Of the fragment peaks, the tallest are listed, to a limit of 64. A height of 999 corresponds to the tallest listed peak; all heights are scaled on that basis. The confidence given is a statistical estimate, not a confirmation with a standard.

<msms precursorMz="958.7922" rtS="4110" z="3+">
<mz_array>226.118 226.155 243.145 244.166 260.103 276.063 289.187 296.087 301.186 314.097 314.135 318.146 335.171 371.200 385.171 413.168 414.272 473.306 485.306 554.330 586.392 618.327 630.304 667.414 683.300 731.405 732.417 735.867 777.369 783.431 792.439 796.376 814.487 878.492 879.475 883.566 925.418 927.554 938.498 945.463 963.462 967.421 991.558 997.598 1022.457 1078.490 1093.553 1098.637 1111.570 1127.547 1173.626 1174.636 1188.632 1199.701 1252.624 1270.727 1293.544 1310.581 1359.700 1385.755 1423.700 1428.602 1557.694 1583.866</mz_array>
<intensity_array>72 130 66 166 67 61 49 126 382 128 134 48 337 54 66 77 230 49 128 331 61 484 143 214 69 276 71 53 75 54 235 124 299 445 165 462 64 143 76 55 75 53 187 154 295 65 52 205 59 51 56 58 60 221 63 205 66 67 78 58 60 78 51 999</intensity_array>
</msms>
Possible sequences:
1) NKQC[+57.0215]VFSVDTSNAGNNM[+15.9949]LFIGM[+15.9949]IGPK: 99%
Elemental formula: C122H196N34O40S3
Precursor mass error: +1.3 ppm
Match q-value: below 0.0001
Protein's organism: Dreissena polymorpha
Measured neutral mass: 2873.355 Da
Labelled peaks:
  244.166 y2
  301.186 y3
  414.272 y4
  618.327 y6
  731.405 y7
  878.492 y8
  991.558 y9
  1252.624 y11
  1423.700 y13
  243.145 b2
  371.200 b3
  630.304 b5
  777.369 b6
  963.462 b8
  1078.490 b9
  226.155 y2-H2O
  554.330 y6-CH4SO
  667.414 y7-CH4SO
  1359.700 y13-CH4SO
  796.376 y15-NH3++
  226.118 b2-NH3
  945.463 b8-H2O
  318.146 internal IGM[+15.9949]

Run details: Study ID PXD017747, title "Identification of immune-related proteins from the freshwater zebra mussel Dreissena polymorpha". The sample comes from Dreissena polymorpha. Digestion was done with trypsin. MS instrument: Q Exactive HF.